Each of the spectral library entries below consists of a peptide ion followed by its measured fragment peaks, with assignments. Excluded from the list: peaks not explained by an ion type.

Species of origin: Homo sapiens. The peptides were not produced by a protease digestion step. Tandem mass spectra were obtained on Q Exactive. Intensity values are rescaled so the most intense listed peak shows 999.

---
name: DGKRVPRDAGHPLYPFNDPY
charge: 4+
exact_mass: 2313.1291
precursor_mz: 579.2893
MZ: [110.071, 120.080, 136.075, 182.081, 217.132, 245.127, 279.133, 359.169, 377.144, 394.159, 474.196, 637.257, 924.499, 1161.617, 1189.612, 1286.672, 1371.753, 1382.726, 1399.747, 1534.815, 1545.791, 1562.815, 1659.863, 1778.932, 1806.934, 1920.968, 2018.974, 2035.984]
relInt: [19, 22, 57, 18, 54, 42, 375, 55, 18, 31, 199, 39, 16, 64, 381, 69, 399, 25, 424, 281, 36, 999, 52, 76, 113, 136, 105, 354]
ann: ["immonium H", "immonium F", "immonium Y", "y(1)", "PF-CO internal", "PF internal", "y(2)", "PFN internal", "FND internal", "y(3)", "PFND internal", "y(5)-H2O", "b(8)", "a(11)", "b(11)", "b(12)", "a(13)", "b(13)-NH3", "b(13)", "a(14)", "b(14)-NH3", "b(14)", "b(15)", "a(16)", "b(16)", "b(17)", "b(18)-NH3", "b(18)"]
Est. probability: 0.99

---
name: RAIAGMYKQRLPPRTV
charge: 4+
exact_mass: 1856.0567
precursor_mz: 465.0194
MZ: [101.070, 104.053, 136.076, 341.229, 469.287, 472.288, 569.346, 600.324, 929.032, 966.576, 1094.681, 1257.743, 1385.788, 1388.767, 1445.806, 1516.837]
relInt: [73, 169, 281, 103, 292, 72, 111, 139, 999, 193, 393, 813, 148, 164, 302, 84]
ann: ["immonium Q", "immonium M", "immonium Y", "b(3)", "b(5)", "y(4)", "y(5)", "b(6)", "p++", "y(8)", "y(9)", "y(10)", "b(12)", "y(11)", "y(12)", "y(13)"]
Est. probability: 0.99

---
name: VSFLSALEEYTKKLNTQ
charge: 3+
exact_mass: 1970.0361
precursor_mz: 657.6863
MZ: [120.081, 136.076, 147.076, 159.076, 159.113, 187.108, 207.112, 233.165, 235.108, 243.133, 248.124, 254.150, 261.159, 272.161, 316.165, 334.176, 348.192, 603.347, 731.444, 832.488, 978.525, 995.551, 1106.589, 1107.573, 1124.595, 1253.639, 1366.720, 1437.761, 1506.773, 1524.789, 1619.860, 1637.873, 1766.927, 1784.938, 1853.962, 1871.975]
relInt: [640, 179, 70, 37, 217, 192, 128, 157, 84, 43, 88, 43, 70, 65, 220, 65, 54, 78, 63, 100, 43, 134, 38, 45, 141, 198, 220, 216, 103, 999, 75, 527, 81, 500, 102, 524]
ann: ["immonium F", "immonium Y", "y(1)", "SA internal", "a(2)", "b(2)", "SF-CO internal", "FL-CO internal", "SF internal", "LE internal", "y(2)", "LSA-H2O internal", "FL internal", "LSA internal", "b(3)-H2O", "b(3)", "SFL internal", "y(5)", "y(6)", "y(7)", "y(8)-NH3", "y(8)", "y(9)-H2O", "y(9)-NH3", "y(9)", "y(10)", "y(11)", "y(12)", "y(13)-H2O", "y(13)", "y(14)-H2O", "y(14)", "y(15)-H2O", "y(15)", "y(16)-H2O", "y(16)"]
Est. probability: 0.99